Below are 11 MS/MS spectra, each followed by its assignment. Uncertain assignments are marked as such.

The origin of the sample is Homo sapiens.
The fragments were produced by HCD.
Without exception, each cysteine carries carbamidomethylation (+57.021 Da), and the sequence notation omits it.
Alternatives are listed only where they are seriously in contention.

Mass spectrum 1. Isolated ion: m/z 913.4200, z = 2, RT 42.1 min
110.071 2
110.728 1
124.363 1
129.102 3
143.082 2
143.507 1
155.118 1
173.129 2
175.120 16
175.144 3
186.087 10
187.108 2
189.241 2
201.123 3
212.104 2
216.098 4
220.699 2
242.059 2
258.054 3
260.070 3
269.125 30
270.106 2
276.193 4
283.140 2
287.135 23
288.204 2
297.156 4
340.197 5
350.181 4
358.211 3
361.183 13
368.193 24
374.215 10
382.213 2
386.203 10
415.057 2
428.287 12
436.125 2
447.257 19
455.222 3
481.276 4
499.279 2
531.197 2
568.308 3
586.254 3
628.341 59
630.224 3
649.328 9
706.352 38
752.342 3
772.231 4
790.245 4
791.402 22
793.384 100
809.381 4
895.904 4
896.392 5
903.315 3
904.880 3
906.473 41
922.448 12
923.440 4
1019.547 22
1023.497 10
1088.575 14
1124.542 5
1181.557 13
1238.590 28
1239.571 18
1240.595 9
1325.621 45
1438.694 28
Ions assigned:
175.120 y1
216.098 int(GGT)
361.183 y3
628.341 y6
791.402 y7
922.448 y8
1023.497 y9
1124.542 y10
1181.557 y11
1238.590 y12
1325.621 y13
Shortlist:
* (ac)-NNVMSGGTTMYPGIADR (confidence 99%)

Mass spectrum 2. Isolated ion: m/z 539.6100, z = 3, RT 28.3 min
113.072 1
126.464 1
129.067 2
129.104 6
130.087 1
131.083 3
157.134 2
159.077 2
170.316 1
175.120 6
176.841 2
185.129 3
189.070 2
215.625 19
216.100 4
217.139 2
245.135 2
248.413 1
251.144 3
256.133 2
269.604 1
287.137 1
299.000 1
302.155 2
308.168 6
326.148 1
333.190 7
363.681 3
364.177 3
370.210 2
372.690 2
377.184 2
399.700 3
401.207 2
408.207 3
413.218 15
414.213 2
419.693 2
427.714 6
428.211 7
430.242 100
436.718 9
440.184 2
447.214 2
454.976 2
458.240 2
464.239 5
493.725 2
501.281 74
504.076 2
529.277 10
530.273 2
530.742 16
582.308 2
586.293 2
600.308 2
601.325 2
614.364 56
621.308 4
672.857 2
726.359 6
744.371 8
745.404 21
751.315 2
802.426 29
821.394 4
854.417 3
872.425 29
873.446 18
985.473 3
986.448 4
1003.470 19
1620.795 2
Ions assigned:
129.067 int(GA)
131.083 a2
157.134 int(LA-CO)
159.077 b2
175.120 y1
185.129 int(LA)
189.070 int(GM)
215.625 y4^2
216.100 int(TN)
217.139 int(ML-CO)
245.135 int(ML)
251.144 y5^2
256.133 b6-H2O^2
287.137 int(ASQ)
302.155 int(GML)
333.190 y3
363.681 b8-H2O^2
364.177 b8-NH3^2
372.690 b8^2
408.207 b9^2
413.218 y4-NH3
427.714 b10-H2O^2
430.242 y4
436.718 b10^2
458.240 b5
493.725 b11-NH3^2
501.281 y5
529.277 b6
614.364 y6
672.857 y14^2
726.359 b8-H2O
744.371 b8
745.404 y7
802.426 y8
854.417 b10-H2O
872.425 b10
986.448 b11-NH3
1003.470 b11
Shortlist:
* GTNKGASQAGMLAPGTR (confidence 99%)

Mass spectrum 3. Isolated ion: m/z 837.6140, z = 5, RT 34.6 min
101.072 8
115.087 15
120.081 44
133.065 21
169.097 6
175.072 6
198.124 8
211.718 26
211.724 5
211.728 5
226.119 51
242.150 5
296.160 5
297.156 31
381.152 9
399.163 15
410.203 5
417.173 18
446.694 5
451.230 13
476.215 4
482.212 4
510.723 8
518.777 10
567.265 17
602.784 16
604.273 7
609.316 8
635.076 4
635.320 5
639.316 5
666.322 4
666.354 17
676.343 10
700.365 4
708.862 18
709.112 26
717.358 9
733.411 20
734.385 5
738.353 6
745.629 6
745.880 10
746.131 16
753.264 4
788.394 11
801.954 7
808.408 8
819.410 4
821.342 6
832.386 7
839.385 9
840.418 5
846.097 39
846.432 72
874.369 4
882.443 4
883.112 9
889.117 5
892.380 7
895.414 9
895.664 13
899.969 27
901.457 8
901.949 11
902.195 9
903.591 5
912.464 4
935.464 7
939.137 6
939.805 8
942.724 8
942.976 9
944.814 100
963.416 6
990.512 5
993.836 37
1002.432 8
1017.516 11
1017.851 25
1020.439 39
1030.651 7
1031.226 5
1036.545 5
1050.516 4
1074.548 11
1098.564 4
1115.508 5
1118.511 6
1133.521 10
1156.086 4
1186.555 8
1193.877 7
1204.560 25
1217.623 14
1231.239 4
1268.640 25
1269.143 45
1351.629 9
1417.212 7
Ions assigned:
101.072 imm(Q)
120.081 imm(F)
175.072 b2
226.119 int(GAP)
242.150 int(AGL)
399.163 b6-H2O
417.173 b6
451.230 int(QQPP)
476.215 int(PSYGA)
609.316 y10^2
733.411 y6
734.385 y12^2
738.353 int(PQQQQQ)
821.342 b10
846.097 y21^3
846.432 y21^3 M+1
874.369 b11-H2O
889.117 y22^3
892.380 b11
899.969 y15^2
963.416 b12
1002.432 b13-H2O
1017.851 y26^3
1020.439 b13
1074.548 y28^3
1115.508 b14-H2O
1133.521 b14
1156.086 y19^2
1186.555 b15-H2O
1204.560 b15
1217.623 y10
1268.640 y21^2
1269.143 y21^2 M+1
1351.629 b16
1417.212 y24^2
Shortlist:
* SSGGGAPSYGAAGLAFPAQ(deam)PQQQQQPPHHLPQQMPVQHPR (confidence 30%)
* SSGGGAPSYGAAGLAFPAQPQ(deam)QQQQPPHHLPQQMPVQHPR (confidence 30%)
* SSGGGAPSYGAAGLAFPAQPQQQQQPPHHLPQQMPVQHPR at M+1 (confidence 5%)
* SSGGGAPSYGAAGLAFPAQPQQ(deam)QQQPPHHLPQQMPVQHPR (confidence 5%)

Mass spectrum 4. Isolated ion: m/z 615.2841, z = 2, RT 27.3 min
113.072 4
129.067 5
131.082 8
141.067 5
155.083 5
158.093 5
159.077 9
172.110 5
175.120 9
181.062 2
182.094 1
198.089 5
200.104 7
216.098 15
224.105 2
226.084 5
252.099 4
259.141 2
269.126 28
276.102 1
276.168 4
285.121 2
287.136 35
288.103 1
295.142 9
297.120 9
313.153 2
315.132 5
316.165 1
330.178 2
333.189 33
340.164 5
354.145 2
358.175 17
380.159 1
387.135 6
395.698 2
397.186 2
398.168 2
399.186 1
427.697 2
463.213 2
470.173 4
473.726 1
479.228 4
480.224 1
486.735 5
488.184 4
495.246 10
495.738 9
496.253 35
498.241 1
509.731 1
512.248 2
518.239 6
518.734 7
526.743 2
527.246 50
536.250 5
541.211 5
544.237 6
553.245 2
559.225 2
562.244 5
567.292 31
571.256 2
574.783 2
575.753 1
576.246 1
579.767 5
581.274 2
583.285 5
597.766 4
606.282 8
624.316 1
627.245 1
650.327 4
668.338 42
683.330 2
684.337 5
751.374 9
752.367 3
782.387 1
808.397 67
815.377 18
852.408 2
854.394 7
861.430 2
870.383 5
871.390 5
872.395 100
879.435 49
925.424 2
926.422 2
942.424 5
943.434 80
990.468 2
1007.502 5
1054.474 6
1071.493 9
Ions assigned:
129.067 int(AG)
131.082 a2
141.067 b2-H2O
158.093 y1-NH3
159.077 b2
172.110 int(QA-CO)
175.120 y1
198.089 int(SQ-H2O)
200.104 int(QA)
216.098 int(SQ)
259.141 a3
269.126 b3-H2O
276.102 int(AGM(ox))
276.168 y2
287.136 b3
316.165 y3-NH3
330.178 a4
333.189 y3
340.164 b4-H2O
358.175 b4
397.186 b5-H2O
398.168 b5-NH3
399.186 y7-H2O^2
427.697 y8-H2O^2
463.213 y9-H2O^2
479.228 y4-NH3
496.253 y4
527.246 y10-H2O^2
536.250 y10^2
567.292 y5
571.256 y11-NH3^2
579.767 y11^2
583.285 precursor-CH4SO^2
606.282 precursor-H2O^2
650.327 y6-H2O
668.338 y6
751.374 y7-CH4SO
808.397 y8-CH4SO
815.377 y7
854.394 y8-H2O
872.395 y8
879.435 y9-CH4SO
925.424 y9-H2O
926.422 y9-H2O M+1
943.434 y9
1054.474 y10-NH3
1071.493 y10
Shortlist:
* ASQAGM(ox)TAYGTR (confidence 99%)

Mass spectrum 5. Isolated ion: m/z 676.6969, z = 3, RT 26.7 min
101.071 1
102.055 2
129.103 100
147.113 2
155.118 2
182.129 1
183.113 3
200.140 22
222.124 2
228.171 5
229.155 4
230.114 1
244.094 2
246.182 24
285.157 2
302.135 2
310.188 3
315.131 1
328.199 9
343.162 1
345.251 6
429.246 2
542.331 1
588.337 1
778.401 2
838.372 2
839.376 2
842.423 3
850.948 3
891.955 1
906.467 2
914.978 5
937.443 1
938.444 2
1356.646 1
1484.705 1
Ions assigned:
101.071 imm(Q)
102.055 imm(E)
182.129 b2-H2O
183.113 b2-NH3
200.140 b2
228.171 y2-H2O
229.155 y2-NH3
246.182 y2
310.188 b3-H2O
315.131 int(ANE)
328.199 b3
343.162 int(NEV)
345.251 y3
429.246 b4
542.331 b5
588.337 y5
842.423 b15^2
850.948 y15^2
891.955 b16^2
906.467 y16-NH3^2
914.978 y16^2
Shortlist:
* AKQTLENERGELANEVKV (confidence 90%)

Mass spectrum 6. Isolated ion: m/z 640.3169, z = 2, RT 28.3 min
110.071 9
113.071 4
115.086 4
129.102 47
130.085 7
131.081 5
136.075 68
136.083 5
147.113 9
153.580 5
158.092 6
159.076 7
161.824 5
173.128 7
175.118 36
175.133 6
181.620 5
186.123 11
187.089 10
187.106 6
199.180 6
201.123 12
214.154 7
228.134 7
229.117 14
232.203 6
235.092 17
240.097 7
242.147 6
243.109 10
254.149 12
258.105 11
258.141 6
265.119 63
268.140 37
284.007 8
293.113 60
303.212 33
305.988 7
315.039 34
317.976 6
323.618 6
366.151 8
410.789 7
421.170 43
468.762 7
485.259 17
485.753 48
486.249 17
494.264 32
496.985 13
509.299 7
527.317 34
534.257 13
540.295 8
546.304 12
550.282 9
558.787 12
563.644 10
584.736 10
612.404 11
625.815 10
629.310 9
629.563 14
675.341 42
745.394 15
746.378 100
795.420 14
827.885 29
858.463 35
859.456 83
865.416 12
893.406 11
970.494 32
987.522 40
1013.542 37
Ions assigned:
129.102 y1-H2O
130.085 y1-NH3
136.075 imm(Y)
147.113 y1
214.154 int(QL-CO)
242.147 int(QL)
265.119 a2
293.113 b2
303.212 y2
421.170 b3
485.259 y8-H2O^2
485.753 y8-NH3^2
494.264 y8^2
534.257 b4
546.304 y4
558.787 y9^2
675.341 y5
746.378 y6
859.456 y7
970.494 y8-NH3
987.522 y8
Shortlist:
* YEQLAEQN(deam)RK (confidence 70%)
* YEQLAEQ(deam)NRK (confidence 25%)

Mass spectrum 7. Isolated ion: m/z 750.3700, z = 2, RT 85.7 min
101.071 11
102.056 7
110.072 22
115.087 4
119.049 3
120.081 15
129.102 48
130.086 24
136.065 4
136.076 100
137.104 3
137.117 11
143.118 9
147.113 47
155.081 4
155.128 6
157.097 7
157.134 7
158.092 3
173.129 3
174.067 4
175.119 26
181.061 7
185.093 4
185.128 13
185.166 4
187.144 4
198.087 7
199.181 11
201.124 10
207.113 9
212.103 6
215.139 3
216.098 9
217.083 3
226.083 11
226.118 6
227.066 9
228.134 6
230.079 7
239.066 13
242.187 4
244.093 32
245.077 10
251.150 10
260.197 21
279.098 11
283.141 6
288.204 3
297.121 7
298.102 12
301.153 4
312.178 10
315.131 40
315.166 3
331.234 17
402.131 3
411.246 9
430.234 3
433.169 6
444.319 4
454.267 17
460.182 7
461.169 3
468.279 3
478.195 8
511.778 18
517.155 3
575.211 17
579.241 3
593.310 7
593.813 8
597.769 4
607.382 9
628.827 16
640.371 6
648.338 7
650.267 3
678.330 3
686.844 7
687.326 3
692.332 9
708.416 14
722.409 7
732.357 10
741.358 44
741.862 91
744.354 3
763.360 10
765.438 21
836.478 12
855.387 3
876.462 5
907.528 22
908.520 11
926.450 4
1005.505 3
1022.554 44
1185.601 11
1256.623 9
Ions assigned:
101.071 a1
129.102 y1-H2O
130.086 y1-NH3
136.076 imm(Y)
147.113 y1
157.134 int(IA-CO)
185.128 int(IA)
216.098 a2
226.083 b2-H2O
227.066 b2-NH3
242.187 y2-H2O
244.093 b2
260.197 y2
279.098 int(YD)
297.121 b3-H2O
298.102 b3-NH3
301.153 int(DGK)
315.131 b3
331.234 y3
444.319 y4
454.267 y8^2
460.182 b4-H2O
461.169 b4-NH3
478.195 b4
511.778 y9^2
575.211 b5-H2O
593.310 y10^2
593.813 y10^2 M+1
607.382 y5
628.827 y11^2
722.409 y6
741.862 precursor-NH3^2
907.528 y8
1022.554 y9
Shortlist:
* QDAYDGKDYIALK (confidence 99%)

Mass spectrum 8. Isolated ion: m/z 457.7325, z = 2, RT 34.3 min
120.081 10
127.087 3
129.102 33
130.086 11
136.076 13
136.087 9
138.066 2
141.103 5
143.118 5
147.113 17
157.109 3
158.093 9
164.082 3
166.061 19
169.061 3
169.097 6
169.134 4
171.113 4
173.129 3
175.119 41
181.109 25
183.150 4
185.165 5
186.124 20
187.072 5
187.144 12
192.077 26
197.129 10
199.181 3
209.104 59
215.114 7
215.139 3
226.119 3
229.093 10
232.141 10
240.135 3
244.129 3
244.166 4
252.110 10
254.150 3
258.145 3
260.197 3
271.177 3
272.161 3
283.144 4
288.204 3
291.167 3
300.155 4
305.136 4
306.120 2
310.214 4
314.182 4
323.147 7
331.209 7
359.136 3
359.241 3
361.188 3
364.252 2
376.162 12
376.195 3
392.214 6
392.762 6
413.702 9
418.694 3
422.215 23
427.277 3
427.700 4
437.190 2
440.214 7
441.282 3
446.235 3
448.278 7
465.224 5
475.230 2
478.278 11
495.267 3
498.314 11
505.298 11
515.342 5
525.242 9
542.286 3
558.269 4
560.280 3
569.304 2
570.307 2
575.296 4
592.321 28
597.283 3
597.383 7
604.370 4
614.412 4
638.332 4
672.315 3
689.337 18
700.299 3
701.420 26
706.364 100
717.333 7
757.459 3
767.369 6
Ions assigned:
120.081 imm(F)
157.109 y1-H2O
158.093 y1-NH3
175.119 y1
181.109 a2
209.104 b2
215.114 y2-NH3
229.093 int(NN)
232.141 y2
252.110 int(HN)
305.136 b3-H2O
306.120 b3-NH3
314.182 y3-NH3
323.147 b3
331.209 y3
361.188 int(NFV)
376.162 int(NNF)
413.702 y7-NH3^2
422.215 y7^2
437.190 b4
475.230 int(NNFV)
478.278 y4
575.296 y5-NH3
592.321 y5
689.337 y6-NH3
706.364 y6
Shortlist:
* AHNNFVGR (confidence 99%)

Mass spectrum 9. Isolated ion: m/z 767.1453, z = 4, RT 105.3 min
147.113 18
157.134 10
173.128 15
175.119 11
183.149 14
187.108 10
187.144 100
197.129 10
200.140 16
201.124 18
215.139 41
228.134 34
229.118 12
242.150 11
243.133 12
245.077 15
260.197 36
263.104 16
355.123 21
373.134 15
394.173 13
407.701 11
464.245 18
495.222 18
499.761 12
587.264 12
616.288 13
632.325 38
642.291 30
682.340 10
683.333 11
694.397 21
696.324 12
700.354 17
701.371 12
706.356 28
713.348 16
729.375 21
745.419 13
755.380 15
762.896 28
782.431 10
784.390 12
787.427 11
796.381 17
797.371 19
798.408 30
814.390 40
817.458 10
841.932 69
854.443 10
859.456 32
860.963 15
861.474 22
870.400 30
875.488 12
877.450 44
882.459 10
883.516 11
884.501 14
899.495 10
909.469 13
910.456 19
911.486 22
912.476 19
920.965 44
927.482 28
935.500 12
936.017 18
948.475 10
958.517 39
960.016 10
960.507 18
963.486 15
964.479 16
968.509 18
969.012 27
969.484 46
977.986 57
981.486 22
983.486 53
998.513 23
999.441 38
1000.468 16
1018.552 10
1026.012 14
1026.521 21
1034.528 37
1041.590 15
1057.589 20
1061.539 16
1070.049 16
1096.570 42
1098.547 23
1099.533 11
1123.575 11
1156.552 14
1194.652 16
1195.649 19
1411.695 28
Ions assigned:
147.113 y1
187.144 a2
197.129 b2-H2O
200.140 int(NL-CO)
201.124 int(DL-CO)
215.139 b2
228.134 int(NL)
229.118 int(DL)
242.150 int(AIG)
243.133 int(IQ(deam))
245.077 int(ED)
260.197 y2
355.123 int(Q(deam)EN-H2O)
373.134 int(Q(deam)EN)
587.264 b5
632.325 y6
682.340 b6-H2O
683.333 b6-NH3
700.354 b6
706.356 y13^2
745.419 y7
762.896 y14^2
796.381 b7-H2O
797.371 b7-NH3
798.408 y15^2
814.390 b7
841.932 y16^2
859.456 y8
877.450 y17^2
909.469 b8-H2O
910.456 b8-NH3
920.965 y18^2
927.482 b8
958.517 y9
969.484 y19-NH3^2
977.986 y19^2
981.486 b9-NH3
998.513 b9
1026.012 y20-NH3^2
1026.521 y20-NH3^2 M+1
1034.528 y20^2
1057.589 y10
1061.539 y21-NH3^2
1070.049 y21^2
1194.652 y11
1195.649 y11 M+1
1411.695 y13
Shortlist:
* TIQ(deam)ENLNLALNSASAIGCHVVNIGAEDLK (confidence 50%)
* TIQEN(deam)LNLALNSASAIGCHVVNIGAEDLK (confidence 50%)

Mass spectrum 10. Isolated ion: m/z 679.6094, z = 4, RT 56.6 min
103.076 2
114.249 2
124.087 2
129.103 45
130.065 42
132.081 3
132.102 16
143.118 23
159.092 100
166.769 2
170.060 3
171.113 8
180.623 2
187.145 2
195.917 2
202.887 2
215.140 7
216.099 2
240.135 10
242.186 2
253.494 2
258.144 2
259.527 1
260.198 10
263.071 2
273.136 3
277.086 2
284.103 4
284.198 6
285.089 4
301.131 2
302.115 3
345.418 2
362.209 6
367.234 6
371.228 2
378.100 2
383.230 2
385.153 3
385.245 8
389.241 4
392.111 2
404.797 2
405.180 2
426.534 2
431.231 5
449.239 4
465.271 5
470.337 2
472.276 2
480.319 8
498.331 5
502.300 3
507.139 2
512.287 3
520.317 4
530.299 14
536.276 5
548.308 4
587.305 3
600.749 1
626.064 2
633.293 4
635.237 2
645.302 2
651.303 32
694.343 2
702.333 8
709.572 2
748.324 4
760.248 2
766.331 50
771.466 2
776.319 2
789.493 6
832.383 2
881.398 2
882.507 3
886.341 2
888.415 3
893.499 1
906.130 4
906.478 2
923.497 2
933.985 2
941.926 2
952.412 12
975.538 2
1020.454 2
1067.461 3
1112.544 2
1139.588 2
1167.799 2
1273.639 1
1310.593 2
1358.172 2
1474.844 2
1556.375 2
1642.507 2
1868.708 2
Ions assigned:
132.102 y1
143.118 a2
159.092 imm(W)
171.113 b2
187.145 int(LT-CO)
215.140 int(LT)
216.099 int(TN)
240.135 int(EK-H2O)
242.186 y2-H2O
258.144 int(EK)
260.198 y2
263.071 int(DM(ox))
273.136 int(NW-CO)
277.086 int(M(ox)E)
284.198 b3
301.131 int(NW)
302.115 int(WD)
367.234 b4-H2O
371.228 y3-H2O
378.100 int(DDM(ox))
385.245 b4
389.241 y3
392.111 int(DM(ox)E)
405.180 int(M(ox)EK)
470.337 a5
472.276 y4-CH4SO
480.319 b5-H2O
498.331 b5
502.300 int(LKYP)
507.139 int(DDM(ox)E)
536.276 y4
587.305 y5-CH4SO
633.293 y5-H2O
651.303 y5
702.333 y6-CH4SO
748.324 y6-H2O
766.331 y6
789.493 b7
882.507 b16^2
888.415 y7-CH4SO
952.412 y7
Shortlist:
* GILTLKYPIEHGIITNWDDM(ox)EKI (confidence 99%)

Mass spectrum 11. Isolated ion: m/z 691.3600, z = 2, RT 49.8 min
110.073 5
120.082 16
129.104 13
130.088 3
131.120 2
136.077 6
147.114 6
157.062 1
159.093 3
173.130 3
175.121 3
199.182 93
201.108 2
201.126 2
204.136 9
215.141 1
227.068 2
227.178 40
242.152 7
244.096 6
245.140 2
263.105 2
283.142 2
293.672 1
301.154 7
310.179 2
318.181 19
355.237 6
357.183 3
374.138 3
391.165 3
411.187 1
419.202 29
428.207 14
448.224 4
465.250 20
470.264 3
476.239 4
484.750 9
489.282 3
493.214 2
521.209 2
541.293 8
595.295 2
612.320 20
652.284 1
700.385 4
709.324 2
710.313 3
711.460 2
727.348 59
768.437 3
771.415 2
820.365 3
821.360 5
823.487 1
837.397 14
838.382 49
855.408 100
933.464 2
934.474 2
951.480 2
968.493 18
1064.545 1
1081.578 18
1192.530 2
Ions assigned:
120.082 imm(F)
129.104 y1-H2O
130.088 y1-NH3
147.114 y1
199.182 int(LL-CO)
204.136 y2
227.178 int(LL)
242.152 int(LQ)
244.096 int(QD)
263.105 int(DF)
283.142 b2-H2O
301.154 b2
318.181 y3
355.237 int(LLQ)
357.183 int(LQD)
391.165 int(QDF)
419.202 y7-H2O^2
428.207 y7^2
448.224 y4-NH3
465.250 y4
470.264 int(LLQD)
476.239 y8-NH3^2
484.750 y8^2
541.293 y9^2
595.295 y5-NH3
612.320 y5
727.348 y6
837.397 y7-H2O
838.382 y7-NH3
855.408 y7
968.493 y8
1064.545 b8
1081.578 y9
Shortlist:
* (carb)-Q(deam)KLLQDFFNGK (confidence 85%)